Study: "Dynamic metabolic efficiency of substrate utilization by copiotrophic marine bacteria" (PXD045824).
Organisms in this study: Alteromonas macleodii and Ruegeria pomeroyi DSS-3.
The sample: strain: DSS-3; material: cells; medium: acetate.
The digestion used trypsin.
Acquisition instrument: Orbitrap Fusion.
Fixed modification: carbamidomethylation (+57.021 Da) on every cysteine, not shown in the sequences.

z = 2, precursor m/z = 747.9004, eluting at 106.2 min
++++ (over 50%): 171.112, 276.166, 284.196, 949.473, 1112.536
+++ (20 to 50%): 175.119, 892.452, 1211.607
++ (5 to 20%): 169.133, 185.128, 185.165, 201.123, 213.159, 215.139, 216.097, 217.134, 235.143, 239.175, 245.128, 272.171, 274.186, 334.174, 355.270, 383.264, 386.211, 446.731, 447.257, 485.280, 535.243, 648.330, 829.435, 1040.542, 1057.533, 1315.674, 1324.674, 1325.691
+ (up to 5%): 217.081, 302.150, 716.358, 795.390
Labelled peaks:
175.12,y1 +R
276.17,y2 +T
535.24,y5 +SGD
648.33,y6 +L
892.45,y8 +PF
446.73,y8 2+
949.47,y9 +G
1112.54,y10 +Y
1211.61,y11 +V
171.11,b2 +AV
284.20,b3 +L
383.26,b4 +V
355.27,a4
185.17,int VL-CO
201.12,int LS
213.16,int VL
217.08,int DT
217.13,int PF-CO
245.13,int PF
302.15,int GPF
Rank 1: AVLVYGPFLSGDTR (0.99)
Mods: none
Precursor mass error: -1.1 ppm
Matched intensity: 81%
Cleavages seen: 9 of 13
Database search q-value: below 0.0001
Protein: Glycosyl transferase family 28 C-terminal domain-containing protein (SPO0555, Q5LVY9)
Location: 254-267
Species: Ruegeria pomeroyi
Neutral mass: 1493.786 Da
Order not fixed by the main ion series: A1-V2, P7-F8, S10-D12